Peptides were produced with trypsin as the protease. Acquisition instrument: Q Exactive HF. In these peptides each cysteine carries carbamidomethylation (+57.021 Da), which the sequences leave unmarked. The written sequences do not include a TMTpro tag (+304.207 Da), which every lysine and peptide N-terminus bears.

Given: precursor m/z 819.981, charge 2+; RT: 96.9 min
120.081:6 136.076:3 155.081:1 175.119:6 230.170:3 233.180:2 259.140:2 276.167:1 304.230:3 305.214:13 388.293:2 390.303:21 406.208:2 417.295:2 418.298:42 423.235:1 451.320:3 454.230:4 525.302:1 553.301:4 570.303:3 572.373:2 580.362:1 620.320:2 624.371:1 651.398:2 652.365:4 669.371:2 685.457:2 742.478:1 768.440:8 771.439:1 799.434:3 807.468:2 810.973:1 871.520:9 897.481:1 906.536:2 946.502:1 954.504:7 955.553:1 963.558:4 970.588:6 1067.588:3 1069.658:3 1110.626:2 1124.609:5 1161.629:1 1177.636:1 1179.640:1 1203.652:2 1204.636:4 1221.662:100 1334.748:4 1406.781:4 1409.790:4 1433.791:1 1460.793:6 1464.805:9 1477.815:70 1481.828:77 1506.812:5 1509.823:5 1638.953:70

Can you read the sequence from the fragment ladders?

With m/z 819.981 and charge 2+, the precursor has a neutral mass of 1637.947 Da.

y series, C-terminal end first, starting from the mass of water plus a proton (19.018):
y1 175.119: +156.101 = R
y2 276.167: +101.048 = T
y3 423.235: +147.068 = F
y4 570.303: +147.068 = F
y5 669.371: +99.068 = V
y6 768.440: +99.069 = V
y7 897.481: +129.041 = E
y8 954.504: +57.023 = G
y9 1067.588: +113.084 = L/I
y10 1124.609: +57.021 = G
y11 1221.662: +97.053 = P
Subtracting the last y ion from MH+: 417.29 = L/I with the terminal +304.21

With a proton (1.007) as the starting point, the b ladder from the N-terminus reads:
b1 418.298: +417.291 = L/I with the terminal +304.21
b3 572.373: +154.075 = a gap that could be G + P
b4 685.457: +113.084 = L/I
b5 742.478: +57.021 = G
b6 871.520: +129.042 = E
b7 970.588: +99.068 = V
b8 1069.658: +99.070 = V

Matched to LPGLGEVVFFTR, 1637.947 Da calc. The ladders do not distinguish L from I.

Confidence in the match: near certain
Interpreted peaks:
175.119,y1 +R
276.167,y2 +T
423.235,y3 +F
570.303,y4 +F
669.371,y5 +V
768.440,y6 +V
897.481,y7 +E
954.504,y8 +G
1067.588,y9 +L
1124.609,y10 +G
1221.662,y11 +P
418.298,b1 +L
572.373,b3 +PG
685.457,b4 +L
742.478,b5 +G
871.520,b6 +E
970.588,b7 +V
1069.658,b8 +V
259.140,y2-NH3
406.208,y3-NH3
1203.652,y11-H2O
1204.636,y11-NH3
390.303,a1
810.973,prec-H2O^2
1638.953,prec
155.081,internal PG
454.230,internal PGLGE
553.301,internal PGLGEV
120.081,immonium F
305.214,intact tag